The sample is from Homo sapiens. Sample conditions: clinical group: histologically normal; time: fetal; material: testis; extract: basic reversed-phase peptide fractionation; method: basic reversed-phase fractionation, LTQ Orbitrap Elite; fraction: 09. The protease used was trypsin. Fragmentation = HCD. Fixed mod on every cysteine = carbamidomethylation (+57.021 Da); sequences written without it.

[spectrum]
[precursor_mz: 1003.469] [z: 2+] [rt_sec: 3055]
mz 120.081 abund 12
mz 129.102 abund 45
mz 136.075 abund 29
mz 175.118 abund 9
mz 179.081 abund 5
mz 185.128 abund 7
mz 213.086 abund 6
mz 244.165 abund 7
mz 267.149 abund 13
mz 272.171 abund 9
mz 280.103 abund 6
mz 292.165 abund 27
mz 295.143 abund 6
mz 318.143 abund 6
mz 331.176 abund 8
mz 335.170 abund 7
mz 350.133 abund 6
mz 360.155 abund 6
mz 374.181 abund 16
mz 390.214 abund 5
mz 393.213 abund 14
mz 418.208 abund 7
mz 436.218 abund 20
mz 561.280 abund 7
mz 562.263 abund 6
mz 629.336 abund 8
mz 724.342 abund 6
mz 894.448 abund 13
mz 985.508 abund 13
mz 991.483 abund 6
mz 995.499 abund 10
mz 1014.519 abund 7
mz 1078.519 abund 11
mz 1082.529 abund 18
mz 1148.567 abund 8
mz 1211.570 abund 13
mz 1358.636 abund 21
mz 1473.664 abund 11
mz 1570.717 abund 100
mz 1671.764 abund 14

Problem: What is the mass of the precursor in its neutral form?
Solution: Mass (neutral) 2004.923 Da, computed as (m/z − 1.00728) × 2.

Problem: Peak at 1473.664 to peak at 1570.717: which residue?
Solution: Difference 97.053, in line with proline (P) (residue mass 97.053).

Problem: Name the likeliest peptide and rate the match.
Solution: (carb)-YKTPDFESTGLYSAMPR
Confidence in the match: confident, 99%

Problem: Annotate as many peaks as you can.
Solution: y14 1570.717 | imm Y 136.075 | y12 1358.636 | b3 436.218 | y10 1082.529 | y15 1671.764 | y11 1211.570 | y8 894.448 | imm F 120.081 | y13 1473.664 | y9 995.499 | y1 175.118 | y2 272.171 | y5 561.280 | b3-H2O 418.208 | b2 335.170 | int. PD 213.086 | y6 724.342 | b2-NH3 318.143 | int. PDF 360.155 | a1 179.081

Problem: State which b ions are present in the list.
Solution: b2 and b3.

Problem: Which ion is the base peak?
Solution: m/z 1570.717: y14, the last 14 residues (PDFESTGLYSAMPR), charge 1+.

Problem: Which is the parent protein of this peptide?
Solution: Glycine amidinotransferase, mitochondrial (GATM, P50440), residues 153 to 169.

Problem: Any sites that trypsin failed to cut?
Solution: 1 (after K2).